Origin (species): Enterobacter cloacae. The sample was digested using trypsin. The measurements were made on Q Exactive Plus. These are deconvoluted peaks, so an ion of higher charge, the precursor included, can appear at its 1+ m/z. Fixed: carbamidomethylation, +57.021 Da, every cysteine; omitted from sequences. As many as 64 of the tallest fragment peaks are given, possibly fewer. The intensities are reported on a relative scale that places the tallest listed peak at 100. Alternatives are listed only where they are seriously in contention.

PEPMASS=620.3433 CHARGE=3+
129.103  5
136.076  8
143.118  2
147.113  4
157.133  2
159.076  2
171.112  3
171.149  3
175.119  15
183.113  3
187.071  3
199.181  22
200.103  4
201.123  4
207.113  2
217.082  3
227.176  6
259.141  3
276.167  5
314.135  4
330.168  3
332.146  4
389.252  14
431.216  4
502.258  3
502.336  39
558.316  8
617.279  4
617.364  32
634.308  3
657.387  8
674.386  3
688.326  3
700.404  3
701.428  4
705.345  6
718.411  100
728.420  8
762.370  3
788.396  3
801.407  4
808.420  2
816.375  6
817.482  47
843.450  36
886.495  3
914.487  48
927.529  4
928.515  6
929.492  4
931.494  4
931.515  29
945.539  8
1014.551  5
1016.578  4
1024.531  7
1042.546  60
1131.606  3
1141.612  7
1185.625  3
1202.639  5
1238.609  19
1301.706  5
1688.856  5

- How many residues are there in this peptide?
  Residues: 17.

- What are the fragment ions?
  143.12 internal IG-CO | 159.08 internal AD-CO | 171.11 internal IG | 175.12 y1 | 183.11 internal VT-H2O | 187.07 internal AD | 199.18 a2 | 200.10 internal AQ | 201.12 internal VT | 217.08 internal TD | 227.18 b2 | 259.14 y2-NH3 | 276.17 y2 | 330.17 internal TDI | 332.15 internal GHH | 389.25 y3 | 431.22 internal GHHV | 502.34 y4 | 558.32 b5 | 617.36 y5 | 657.39 b6 | 700.40 y6-H2O | 718.41 y6 | 728.42 b7 | 808.42 y15-NH3++ | 817.48 y7 | 843.45 b8 | 886.50 a9 | 914.49 b9 | 927.53 y8-H2O | 928.52 y8-NH3 | 945.54 y8 | 1014.55 a10 | 1016.58 y9 | 1024.53 b10-H2O | 1042.55 b10 | 1131.61 y10 | 1141.61 b11 | 1185.63 y11-NH3 | 1202.64 y11 | 1301.71 y12

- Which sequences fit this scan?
  LIGHHVADAQVTDILTR (prob. 0.99)

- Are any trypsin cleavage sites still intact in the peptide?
  The peptide contains none.

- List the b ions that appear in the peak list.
  b2, b5, b6, b7, b8, b9, b10 and b11.

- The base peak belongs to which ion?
  Ion: y6. m/z: 718.411. Corresponds to the last 6 residues (TDILTR), charge 1+.

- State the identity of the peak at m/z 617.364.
  The identity of the m/z 617.364 peak is y5: the last 5 residues (DILTR), charge 1+.